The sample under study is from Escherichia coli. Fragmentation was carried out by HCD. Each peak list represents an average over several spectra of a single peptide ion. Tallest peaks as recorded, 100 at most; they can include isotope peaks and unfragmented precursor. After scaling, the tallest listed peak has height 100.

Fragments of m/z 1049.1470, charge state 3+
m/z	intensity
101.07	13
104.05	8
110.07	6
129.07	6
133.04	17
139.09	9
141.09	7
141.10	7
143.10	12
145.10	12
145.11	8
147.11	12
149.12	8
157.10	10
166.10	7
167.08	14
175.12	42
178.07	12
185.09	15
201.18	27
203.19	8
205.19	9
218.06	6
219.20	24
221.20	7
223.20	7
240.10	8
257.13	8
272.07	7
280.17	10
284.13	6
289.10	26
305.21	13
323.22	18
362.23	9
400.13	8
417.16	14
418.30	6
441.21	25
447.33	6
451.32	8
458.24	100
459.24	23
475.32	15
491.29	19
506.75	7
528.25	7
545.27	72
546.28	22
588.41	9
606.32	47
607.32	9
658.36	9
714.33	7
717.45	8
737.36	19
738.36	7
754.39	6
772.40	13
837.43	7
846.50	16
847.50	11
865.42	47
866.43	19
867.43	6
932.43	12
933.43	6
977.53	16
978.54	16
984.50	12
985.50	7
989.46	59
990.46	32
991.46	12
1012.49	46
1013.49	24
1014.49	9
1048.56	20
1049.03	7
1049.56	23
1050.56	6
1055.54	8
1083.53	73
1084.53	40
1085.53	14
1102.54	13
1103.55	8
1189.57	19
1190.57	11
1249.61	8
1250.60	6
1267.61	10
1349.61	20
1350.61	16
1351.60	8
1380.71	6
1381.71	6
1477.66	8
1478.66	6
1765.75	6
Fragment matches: y4 458.24; b6 1083.53; y5 545.27; y9 989.46; b2 606.32; b4 865.42; b5 1012.49; y1 175.12; b6 isotope 1084.53; y9 isotope 990.46; internal-C[Carbamidomethyl]Q 289.10; y4-NH3 441.21; b5 isotope 1013.49; y4 isotope 459.24; y5 isotope 546.28; y12 1349.61; y11 1189.57; b4 isotope 866.43; b1 491.29; b3 737.36; imm C(cam) 133.04; y12 isotope 1350.61; internal-PS 185.09; b6 2nd isotope 1085.53; internal-C[Carbamidomethyl]QQ 417.16; internal-PS-H2O 167.08; tag ion 305.21; imm Q 101.07; y10 1102.54; y7 772.40; a5 984.50; y9 2nd isotope 991.46; y8 932.43; y11 isotope 1190.57; b8 1267.61; internal-PS-CO 157.10; b5 2nd isotope 1014.49; b2 isotope 607.32; y6 658.36; a6 1055.54; y12 2nd isotope 1351.60; b8-H2O 1249.61; y13 1477.66; internal-QQ 257.13; imm M 104.05; y10 isotope 1103.55; internal-PSIC[Carbamidomethyl]QQ 714.33; a4 837.43; b3 isotope 738.36; a5 isotope 985.50; y5-NH3 528.25; b4 2nd isotope 867.43; b9 1380.71; b8-H2O isotope 1250.60; internal-PGE 284.13; internal-GC[Carbamidomethyl] 218.06; b9 isotope 1381.71; y15 1765.75; y13 isotope 1478.66; y8 isotope 933.43; y7-H2O 754.39
Ranked matches:
1) [iTRAQ8plex]-WDMQFAPSIC[Carbamidomethyl]QQC[Carbamidomethyl]SIGC[Carbamidomethyl]NISPGER	very high
Elemental formula: C125[13C]7H205N38[15N]O42S4
Calculated mass: 3144.4192 Da
Explained intensity: 73%
Bond coverage: 19 of 23
Source protein: NADH-quinone oxidoreductase subunit G (nuoG, P33602)
Position in protein: 219-242
Order not shown by the fragments: P7-S8, C10-Q11, P21-E23